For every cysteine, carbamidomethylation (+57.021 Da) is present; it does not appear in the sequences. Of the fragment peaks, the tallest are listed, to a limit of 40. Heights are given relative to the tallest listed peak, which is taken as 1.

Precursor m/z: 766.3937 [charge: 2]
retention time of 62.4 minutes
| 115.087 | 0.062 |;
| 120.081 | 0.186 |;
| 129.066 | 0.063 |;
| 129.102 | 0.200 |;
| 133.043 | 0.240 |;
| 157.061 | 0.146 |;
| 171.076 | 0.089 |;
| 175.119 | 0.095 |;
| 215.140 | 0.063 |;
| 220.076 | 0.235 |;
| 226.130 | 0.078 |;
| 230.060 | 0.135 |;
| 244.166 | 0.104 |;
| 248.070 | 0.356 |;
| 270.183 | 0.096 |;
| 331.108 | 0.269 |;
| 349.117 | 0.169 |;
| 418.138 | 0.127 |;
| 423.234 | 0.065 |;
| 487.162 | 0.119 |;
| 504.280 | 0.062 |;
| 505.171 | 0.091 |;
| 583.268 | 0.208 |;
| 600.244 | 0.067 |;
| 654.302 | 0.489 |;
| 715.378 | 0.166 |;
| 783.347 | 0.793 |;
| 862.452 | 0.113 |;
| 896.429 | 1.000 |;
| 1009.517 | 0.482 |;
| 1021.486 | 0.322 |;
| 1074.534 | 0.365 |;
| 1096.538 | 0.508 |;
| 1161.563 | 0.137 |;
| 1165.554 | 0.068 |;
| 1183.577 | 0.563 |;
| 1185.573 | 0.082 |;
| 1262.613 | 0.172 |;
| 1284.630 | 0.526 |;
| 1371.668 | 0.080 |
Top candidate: GVITSPDFPNPYPK (99%)
Modifications: none | Calculated monoisotopic mass: 1530.7718 Da | Precursor error: +0.7 ppm | Intensity explained: 17% | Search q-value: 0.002 | Protein's organism: Homo sapiens | Neutral mass: 1530.773 Da | Termini: one end was not made by the enzyme | Order taken from the database: G1-I3, P6-D7, P9-N10, P11-Y12, P13-K14
Fragment matches: 120.081 -> Imm-F, 129.102 -> a2, 244.166 -> y2, 270.183 -> b3, 504.280 -> y4, 715.378 -> y6, 862.452 -> y7, 1074.534 -> y9, 1161.563 -> y10, 1262.613 -> y11

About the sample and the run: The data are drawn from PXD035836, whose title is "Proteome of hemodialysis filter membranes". Origin (species): Homo sapiens. Sample conditions: material: hemodialysis membrane eluate; clinical group: end stage renal disease; treatment: hemodialysis; extract: chaotropic buffer elution; time: day 5; method: Orbitrap Exploris 480 with FAIMS. Digestion enzyme: trypsin. MS/MS fragmentation: HCD.